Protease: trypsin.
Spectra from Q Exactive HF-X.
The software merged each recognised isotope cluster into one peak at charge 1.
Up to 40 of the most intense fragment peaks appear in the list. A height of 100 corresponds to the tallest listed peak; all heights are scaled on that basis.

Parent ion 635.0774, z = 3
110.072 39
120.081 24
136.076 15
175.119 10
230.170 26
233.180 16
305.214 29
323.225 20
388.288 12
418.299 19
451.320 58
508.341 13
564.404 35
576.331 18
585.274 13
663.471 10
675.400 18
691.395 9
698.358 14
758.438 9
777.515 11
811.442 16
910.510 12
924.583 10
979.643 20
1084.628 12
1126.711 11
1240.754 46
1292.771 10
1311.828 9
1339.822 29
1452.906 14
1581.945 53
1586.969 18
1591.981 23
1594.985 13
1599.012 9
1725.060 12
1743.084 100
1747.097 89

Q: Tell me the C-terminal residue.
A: Lysine, written K.

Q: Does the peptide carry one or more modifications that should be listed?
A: Yes. The peptide carries the following: a TMTpro tag on the N-terminus, a TMTpro tag on K2 and a TMTpro tag on K8.

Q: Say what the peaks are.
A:
451.320	y1
564.404	y2
663.471	y3
777.515	y4
924.583	y5
418.299	b1
979.643	b3
1126.711	b4
1240.754	b5
1339.822	b6
1452.906	b7
1311.828	a6
120.081	immonium F
305.214	tag ion

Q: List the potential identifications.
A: [+304.2071]-LK[+304.2071]EFNVLK[+304.2071]
Estimated confidence: firm, 99%

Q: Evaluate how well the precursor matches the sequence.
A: m/z calculated: 635.0781. Resulting error: -1.1 ppm.

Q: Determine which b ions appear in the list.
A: b1, b3, b4, b5, b6 and b7.